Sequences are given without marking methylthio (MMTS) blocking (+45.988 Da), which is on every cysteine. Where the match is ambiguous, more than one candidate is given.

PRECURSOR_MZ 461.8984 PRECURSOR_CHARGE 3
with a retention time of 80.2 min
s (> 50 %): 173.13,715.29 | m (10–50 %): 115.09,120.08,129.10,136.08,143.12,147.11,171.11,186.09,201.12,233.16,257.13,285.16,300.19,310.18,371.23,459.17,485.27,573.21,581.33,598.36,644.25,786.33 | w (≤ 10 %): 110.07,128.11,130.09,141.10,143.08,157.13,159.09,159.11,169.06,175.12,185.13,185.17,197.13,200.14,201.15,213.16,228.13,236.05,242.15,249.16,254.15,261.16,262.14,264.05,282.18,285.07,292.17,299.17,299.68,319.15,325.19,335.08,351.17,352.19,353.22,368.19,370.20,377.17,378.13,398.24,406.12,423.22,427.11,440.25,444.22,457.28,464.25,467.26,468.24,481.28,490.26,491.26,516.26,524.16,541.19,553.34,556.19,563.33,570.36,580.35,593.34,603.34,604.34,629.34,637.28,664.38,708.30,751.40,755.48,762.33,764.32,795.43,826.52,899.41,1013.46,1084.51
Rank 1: SLVANLAAANCYK
ID confidence: 0.99
Theoretical neutral mass: 1382.6686 Da | Precursor mass error: +3.4 ppm | Bonds covered: 11 of 12 | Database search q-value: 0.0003 | Protein: Adenosine kinase (Adk, Q64640) | Organism: Rattus norvegicus | Neutral mass: 1382.673 Da | Residues the ladder does not order: S1-L2
Peaks accounted for: 115.09 [int AA-CO]; 129.10 [y1-H2O]; 130.09 [y1-NH3]; 136.08 [imm Y]; 143.08 [int AA]; 143.12 [int VA-CO]; 147.11 [y1]; 157.13 [int LA-CO]; 171.11 [int VA]; 173.13 [a2]; 185.13 [int LA]; 185.17 [int LV-CO]; 186.09 [int AN]; 200.14 [int NL-CO]; 201.12 [b2]; 213.16 [int LV]; 228.13 [int NL]; 236.05 [int NC-CO]; 257.13 [int AAN]; 264.05 [int NC]; 282.18 [b3-H2O]; 285.16 [int VAN]; 292.17 [y2-H2O]; 299.17 [int ANL]; 300.19 [b3]; 310.18 [y2]; 335.08 [int ANC]; 353.22 [b4-H2O]; 371.23 [b4]; 398.24 [int LVAN]; 406.12 [int AANC]; 427.11 [int NCY]; 457.28 [a5]; 459.17 [y3]; 467.26 [b5-H2O]; 485.27 [b5]; 556.19 [y4-NH3]; 570.36 [a6]; 573.21 [y4]; 580.35 [b6-H2O]; 581.33 [b6-NH3]; 598.36 [b6]; 644.25 [y5]; 715.29 [y6]; 786.33 [y7]; 899.41 [y8]; 1013.46 [y9]

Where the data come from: Material from Rattus norvegicus was analysed. Recorded for this sample: strain: BXH6 recombinant inbred; material: liver; genotype: wild type. Protein cleavage by trypsin. Run on Orbitrap Exploris 480, fragmented with HCD.